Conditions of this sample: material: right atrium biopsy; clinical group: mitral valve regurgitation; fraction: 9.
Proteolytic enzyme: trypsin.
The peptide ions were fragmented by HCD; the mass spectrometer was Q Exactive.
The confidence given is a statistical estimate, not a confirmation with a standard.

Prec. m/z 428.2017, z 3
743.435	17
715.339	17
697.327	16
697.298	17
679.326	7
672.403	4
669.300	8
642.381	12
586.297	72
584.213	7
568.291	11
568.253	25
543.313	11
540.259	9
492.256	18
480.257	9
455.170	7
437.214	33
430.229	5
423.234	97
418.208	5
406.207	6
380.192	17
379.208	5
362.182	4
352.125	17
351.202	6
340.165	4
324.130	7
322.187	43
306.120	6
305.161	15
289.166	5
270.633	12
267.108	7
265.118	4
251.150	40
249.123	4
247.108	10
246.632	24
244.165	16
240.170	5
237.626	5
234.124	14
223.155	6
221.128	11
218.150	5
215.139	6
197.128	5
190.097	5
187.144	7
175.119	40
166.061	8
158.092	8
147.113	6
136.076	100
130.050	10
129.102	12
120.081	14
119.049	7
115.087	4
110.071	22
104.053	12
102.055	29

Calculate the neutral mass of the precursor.
1281.583 Da, i.e. (m/z − 1.00728) × 3.

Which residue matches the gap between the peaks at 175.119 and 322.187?
The gap equals 147.068 and corresponds to phenylalanine (F), which has a residue mass of 147.068.

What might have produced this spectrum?
LHEGMEYTFR
Probability correct: 0.99

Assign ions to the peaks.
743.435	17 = unassigned
715.339	17 = y5
697.327	16 = y5-H2O
697.298	17 = b6
679.326	7 = unassigned
672.403	4 = unassigned
669.300	8 = a6
642.381	12 = unassigned
586.297	72 = y4
584.213	7 = unassigned
568.291	11 = y4-H2O
568.253	25 = b5
543.313	11 = unassigned
540.259	9 = a5
492.256	18 = unassigned
480.257	9 = unassigned
455.170	7 = int HEGM
437.214	33 = b4
430.229	5 = unassigned
423.234	97 = y3
418.208	5 = unassigned
406.207	6 = y3-NH3
380.192	17 = b3
379.208	5 = unassigned
362.182	4 = b3-H2O
352.125	17 = unassigned
351.202	6 = unassigned
340.165	4 = unassigned
324.130	7 = int HEG
322.187	43 = y2
306.120	6 = int HEG-H2O
305.161	15 = y2-NH3
289.166	5 = unassigned
270.633	12 = unassigned
267.108	7 = int HE
265.118	4 = int YT
251.150	40 = b2
249.123	4 = int TF
247.108	10 = int YT-H2O
246.632	24 = unassigned
244.165	16 = unassigned
240.170	5 = unassigned
237.626	5 = unassigned
234.124	14 = unassigned
223.155	6 = a2
221.128	11 = int TF-CO
218.150	5 = unassigned
215.139	6 = unassigned
197.128	5 = unassigned
190.097	5 = unassigned
187.144	7 = unassigned
175.119	40 = y1
166.061	8 = unassigned
158.092	8 = y1-NH3
147.113	6 = unassigned
136.076	100 = Y immonium
130.050	10 = unassigned
129.102	12 = unassigned
120.081	14 = F immonium
119.049	7 = unassigned
115.087	4 = unassigned
110.071	22 = H immonium
104.053	12 = M immonium
102.055	29 = E immonium

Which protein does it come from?
Titin (TTN, Q8WZ42), residues 21067 to 21076.

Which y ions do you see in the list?
y1, y2, y3, y4 and y5.

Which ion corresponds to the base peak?
m/z 136.076: Y immonium, the immonium ion of tyrosine.